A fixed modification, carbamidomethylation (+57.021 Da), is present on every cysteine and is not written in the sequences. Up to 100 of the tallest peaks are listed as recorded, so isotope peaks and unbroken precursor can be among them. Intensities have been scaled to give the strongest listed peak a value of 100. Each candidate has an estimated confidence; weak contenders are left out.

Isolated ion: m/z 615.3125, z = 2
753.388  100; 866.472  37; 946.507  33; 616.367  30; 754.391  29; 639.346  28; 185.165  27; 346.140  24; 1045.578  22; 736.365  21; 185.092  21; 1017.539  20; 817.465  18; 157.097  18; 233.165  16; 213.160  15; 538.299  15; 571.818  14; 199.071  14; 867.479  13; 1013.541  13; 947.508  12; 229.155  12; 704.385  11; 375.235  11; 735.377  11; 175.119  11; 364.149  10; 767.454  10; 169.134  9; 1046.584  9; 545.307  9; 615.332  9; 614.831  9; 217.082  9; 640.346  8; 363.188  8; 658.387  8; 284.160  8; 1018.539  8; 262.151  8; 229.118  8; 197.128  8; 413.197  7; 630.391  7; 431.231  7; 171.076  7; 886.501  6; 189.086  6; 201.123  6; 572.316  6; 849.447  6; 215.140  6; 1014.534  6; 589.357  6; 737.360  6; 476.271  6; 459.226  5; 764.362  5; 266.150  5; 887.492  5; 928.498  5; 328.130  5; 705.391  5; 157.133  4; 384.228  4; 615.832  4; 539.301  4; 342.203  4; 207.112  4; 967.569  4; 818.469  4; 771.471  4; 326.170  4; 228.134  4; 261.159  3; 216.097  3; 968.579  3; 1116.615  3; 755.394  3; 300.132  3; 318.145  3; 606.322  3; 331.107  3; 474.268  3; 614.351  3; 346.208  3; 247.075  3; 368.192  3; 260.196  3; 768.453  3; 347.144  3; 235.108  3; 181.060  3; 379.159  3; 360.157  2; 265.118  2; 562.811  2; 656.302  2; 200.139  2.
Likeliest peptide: ESFINTYLSR
Confidence: confident, 99%
Formula: C55H84N14O18
Mass error: +1.3 ppm
Intensity explained: 45%
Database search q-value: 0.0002
Species: Aquifex aeolicus
Observed mass: 1228.610 Da
Peptide ends: one end was not made by the enzyme
Stretches of unproven order: E1-S2
Fragment annotation:
- 175.119: y_1
- 189.086: a_2
- 199.071: b_2-H2O
- 200.139: internal IN-CO
- 201.123: internal LS
- 207.112: internal SF-CO
- 216.097: internal NT
- 217.082: b_2
- 228.134: internal IN
- 233.165: internal FI-CO
- 235.108: internal SF
- 261.159: internal FI
- 262.151: y_2
- 265.118: internal TY
- 346.140: b_3-H2O
- 347.144: b_3-H2O iso1
- 364.149: b_3
- 368.192: y_6-H2O++
- 375.235: y_3
- 379.159: internal NTY
- 459.226: b_4-H2O
- 538.299: y_4
- 539.301: y_4 iso1
- 639.346: y_5
- 640.346: y_5 iso1
- 735.377: y_6-H2O
- 736.365: y_6-NH3
- 753.388: y_6
- 754.391: y_6 iso1
- 755.394: y_6 iso2
- 849.447: y_7-NH3
- 866.472: y_7
- 867.479: y_7 iso1
- 1013.541: y_8

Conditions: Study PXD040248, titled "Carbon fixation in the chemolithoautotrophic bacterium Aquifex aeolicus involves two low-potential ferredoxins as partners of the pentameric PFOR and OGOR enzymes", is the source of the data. This one is from Aquifex aeolicus. Shotgun proteomic profiling of the chemolithoautotrophic hyperthermophile Aquifex aeolicus grown on hydrogen, thiosulfate and CO2, to check which carbon fixation enzymes (reverse TCA cycle, putative Wood-Ljungdahl-like pathway) are produced. These two runs are duplicate total-protein extracts prepared with the S-Trap method; there is no experimental contrast. Conditions of this sample: strain: VF5; material: cells; medium: SME mineral medium with thiosulfate under H2/CO2; time: late exponential phase; extract: total protein extract (5% SDS), S-Trap digestion. Digested with trypsin. Measured on Q Exactive (HCD).